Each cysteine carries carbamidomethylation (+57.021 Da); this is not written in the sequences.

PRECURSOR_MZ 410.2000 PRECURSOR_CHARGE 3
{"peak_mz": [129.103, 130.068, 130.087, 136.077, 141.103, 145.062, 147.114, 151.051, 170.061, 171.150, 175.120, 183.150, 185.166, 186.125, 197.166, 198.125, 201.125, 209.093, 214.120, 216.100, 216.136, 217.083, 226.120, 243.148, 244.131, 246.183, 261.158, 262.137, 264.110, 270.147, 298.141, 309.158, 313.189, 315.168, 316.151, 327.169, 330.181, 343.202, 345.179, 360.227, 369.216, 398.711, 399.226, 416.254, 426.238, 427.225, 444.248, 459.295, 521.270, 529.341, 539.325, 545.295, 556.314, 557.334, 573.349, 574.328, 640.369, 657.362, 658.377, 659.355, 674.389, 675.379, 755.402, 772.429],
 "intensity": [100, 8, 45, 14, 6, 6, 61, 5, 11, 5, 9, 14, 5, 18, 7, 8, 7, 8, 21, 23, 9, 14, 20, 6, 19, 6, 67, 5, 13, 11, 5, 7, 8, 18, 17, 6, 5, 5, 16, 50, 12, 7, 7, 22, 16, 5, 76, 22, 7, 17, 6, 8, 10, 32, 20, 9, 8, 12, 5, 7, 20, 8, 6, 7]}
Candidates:
1) GDM(ox)LHHEFVK: likely
Measured neutral mass: 1227.578 Da
Assigned peaks:
y1-18	129.10
y1-17	130.09
a2	145.06
y1	147.11
y2	246.18
y5^2	330.18
y6^2	398.71
y5	659.36

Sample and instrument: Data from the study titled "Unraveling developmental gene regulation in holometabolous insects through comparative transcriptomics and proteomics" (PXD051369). Sample source (organism): Bombyx mori. Protein cleavage by trypsin. Instrument: Orbitrap Exploris 480, HCD.